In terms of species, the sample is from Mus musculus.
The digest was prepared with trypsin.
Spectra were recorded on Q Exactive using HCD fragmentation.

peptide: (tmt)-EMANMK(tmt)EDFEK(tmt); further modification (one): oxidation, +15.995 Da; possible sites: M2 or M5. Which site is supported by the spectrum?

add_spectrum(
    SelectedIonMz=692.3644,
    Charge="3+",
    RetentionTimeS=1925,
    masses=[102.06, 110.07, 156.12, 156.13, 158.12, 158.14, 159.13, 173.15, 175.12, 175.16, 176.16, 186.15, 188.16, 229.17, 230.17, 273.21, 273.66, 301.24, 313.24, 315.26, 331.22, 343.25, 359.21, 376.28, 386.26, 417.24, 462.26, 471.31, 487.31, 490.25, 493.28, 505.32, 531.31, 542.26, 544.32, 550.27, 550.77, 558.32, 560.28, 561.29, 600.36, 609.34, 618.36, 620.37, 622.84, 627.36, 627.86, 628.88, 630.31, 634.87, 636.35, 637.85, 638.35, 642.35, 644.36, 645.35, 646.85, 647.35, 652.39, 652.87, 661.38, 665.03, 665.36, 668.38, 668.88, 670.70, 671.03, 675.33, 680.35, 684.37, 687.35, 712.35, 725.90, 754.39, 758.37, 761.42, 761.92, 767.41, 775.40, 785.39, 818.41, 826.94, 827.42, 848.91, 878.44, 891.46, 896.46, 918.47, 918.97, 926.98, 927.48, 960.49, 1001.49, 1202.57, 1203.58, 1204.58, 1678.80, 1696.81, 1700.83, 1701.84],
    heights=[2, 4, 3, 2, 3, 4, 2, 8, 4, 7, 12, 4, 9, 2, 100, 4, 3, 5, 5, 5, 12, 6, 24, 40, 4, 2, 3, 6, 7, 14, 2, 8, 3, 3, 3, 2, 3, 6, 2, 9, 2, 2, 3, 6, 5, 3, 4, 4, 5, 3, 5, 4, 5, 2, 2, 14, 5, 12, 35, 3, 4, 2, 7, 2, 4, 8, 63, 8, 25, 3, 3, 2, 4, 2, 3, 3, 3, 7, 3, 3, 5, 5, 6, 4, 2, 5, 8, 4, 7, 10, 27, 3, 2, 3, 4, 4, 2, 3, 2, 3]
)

Modified at M5: (tmt)-EMANM(ox)K(tmt)EDFEK(tmt). Localization to M5 is in line with b2 at 490.25, b3 at 561.29 and b4 at 675.33; localization to M2 is not.

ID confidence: 0.99
Labelled peaks:
* 102.06 = imm. E
* 230.17 = intact tag
* 331.22 = a1
* 359.21 = b1
* 376.28 = y1
* 462.26 = a2
* 487.31 = y2-18
* 490.25 = b2
* 505.32 = y2
* 561.29 = b3
* 618.36 = y6-18(2+)
* 627.36 = y6(2+)
* 627.86 = y6(2+) isotope
* 652.39 = y3
* 671.03 = prec-64(3+)
* 675.33 = b4
* 712.35 = b8(2+)
* 758.37 = b5-64
* 767.41 = y4
* 878.44 = y5-18
* 896.46 = y5